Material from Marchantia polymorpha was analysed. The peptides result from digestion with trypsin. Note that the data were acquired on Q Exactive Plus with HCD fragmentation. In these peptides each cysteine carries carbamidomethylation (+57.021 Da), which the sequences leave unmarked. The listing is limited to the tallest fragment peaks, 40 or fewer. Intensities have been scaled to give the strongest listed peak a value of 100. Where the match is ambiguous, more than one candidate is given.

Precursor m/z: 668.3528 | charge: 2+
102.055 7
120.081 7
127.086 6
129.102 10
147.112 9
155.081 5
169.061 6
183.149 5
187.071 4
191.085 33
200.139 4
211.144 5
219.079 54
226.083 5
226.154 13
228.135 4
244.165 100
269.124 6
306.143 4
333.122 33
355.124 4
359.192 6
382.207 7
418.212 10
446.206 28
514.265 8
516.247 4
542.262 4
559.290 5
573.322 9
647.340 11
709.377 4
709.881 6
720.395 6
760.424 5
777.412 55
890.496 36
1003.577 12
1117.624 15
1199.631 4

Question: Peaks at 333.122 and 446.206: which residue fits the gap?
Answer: The interval measures 113.084 and matches leucine or isoleucine (L/I), residue mass 113.084.

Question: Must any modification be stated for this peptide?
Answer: Yes, it is modified: oxidation on M1.

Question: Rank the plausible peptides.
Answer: M(+15.99)ANLLGFTLDPK (prob. 99%)

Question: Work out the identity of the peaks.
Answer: [(120.081, "immonium F"), (129.102, "y1-H2O"), (147.112, "y1"), (155.081, "b2-CH4SO"), (191.085, "a2"), (200.139, "internal-NL-CO"), (219.079, "b2"), (226.154, "y2-H2O"), (228.135, "internal-NL"), (244.165, "y2"), (269.124, "b3-CH4SO"), (306.143, "internal-GFT"), (333.122, "b3"), (359.192, "y3"), (382.207, "b4-CH4SO"), (418.212, "a4"), (446.206, "b4"), (542.262, "b5-NH3"), (559.290, "b5"), (573.322, "y5"), (720.395, "y6"), (777.412, "y7"), (890.496, "y8"), (1003.577, "y9"), (1117.624, "y10")]